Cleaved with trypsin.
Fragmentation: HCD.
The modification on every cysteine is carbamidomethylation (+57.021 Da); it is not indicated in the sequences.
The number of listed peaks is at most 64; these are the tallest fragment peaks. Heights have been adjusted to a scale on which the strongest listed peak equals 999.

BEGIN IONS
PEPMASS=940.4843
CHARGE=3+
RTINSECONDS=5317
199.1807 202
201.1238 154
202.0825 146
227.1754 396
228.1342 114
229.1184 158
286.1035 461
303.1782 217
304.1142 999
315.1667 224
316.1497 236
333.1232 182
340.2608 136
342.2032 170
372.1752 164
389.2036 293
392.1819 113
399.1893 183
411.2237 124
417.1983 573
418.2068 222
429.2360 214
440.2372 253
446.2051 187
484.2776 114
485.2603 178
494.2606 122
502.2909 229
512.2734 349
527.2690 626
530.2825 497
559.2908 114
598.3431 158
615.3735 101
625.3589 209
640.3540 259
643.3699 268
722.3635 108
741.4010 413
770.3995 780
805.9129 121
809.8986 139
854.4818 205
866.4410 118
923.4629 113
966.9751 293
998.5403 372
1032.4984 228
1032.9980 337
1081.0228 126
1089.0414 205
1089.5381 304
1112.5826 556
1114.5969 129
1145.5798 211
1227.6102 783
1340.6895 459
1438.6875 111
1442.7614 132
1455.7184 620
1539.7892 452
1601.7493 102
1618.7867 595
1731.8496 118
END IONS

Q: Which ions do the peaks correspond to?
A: 199.1807: internal-LL-CO, 201.1238: internal-SL, 202.0825: internal-SN, 227.1754: internal-LL, 228.1342: internal-NL, 229.1184: internal-DL, 286.1035: b3-H2O, 303.1782: y2, 304.1142: b3, 315.1667: internal-SNL, 316.1497: internal-SDL, 333.1232: internal-MSN, 340.2608: internal-LLL, 342.2032: internal-DLL, 389.2036: a4, 392.1819: internal-LYD, 399.1893: b4-H2O, 417.1983: b4, 429.2360: internal-SDLL, 440.2372: y3, 446.2051: internal-LMSN, 502.2909: a5, 512.2734: b5-H2O, 527.2690: y4, 530.2825: b5, 615.3735: a6, 625.3589: b6-H2O, 640.3540: y5, 643.3699: b6, 741.4010: y6, 809.8986: y14²⁺, 854.4818: y7, 866.4410: y15²⁺, 923.4629: y16²⁺, 966.9751: y17²⁺, 998.5403: y9, 1032.4984: y18²⁺, 1032.9980: y18²⁺ isotope, 1089.0414: y19²⁺, 1089.5381: y19²⁺ isotope, 1112.5826: y10, 1145.5798: y20²⁺, 1227.6102: y11, 1340.6895: y12, 1438.6875: y13-NH3, 1455.7184: y13, 1601.7493: y14-NH3, 1618.7867: y14

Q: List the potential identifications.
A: TSDLLLLMSNLYDIDNGSLTLSHQR (firm)

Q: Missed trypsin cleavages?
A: It has none.

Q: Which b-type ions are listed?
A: b3, b4, b5 and b6.

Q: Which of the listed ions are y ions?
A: y2, y3, y4, y5, y6, y7, y9, y10, y11, y12, y13, y14, y15, y16, y17, y18, y19 and y20.

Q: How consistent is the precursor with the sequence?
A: The theoretical value, m/z 940.4796, yields a relative error of +4.9 ppm.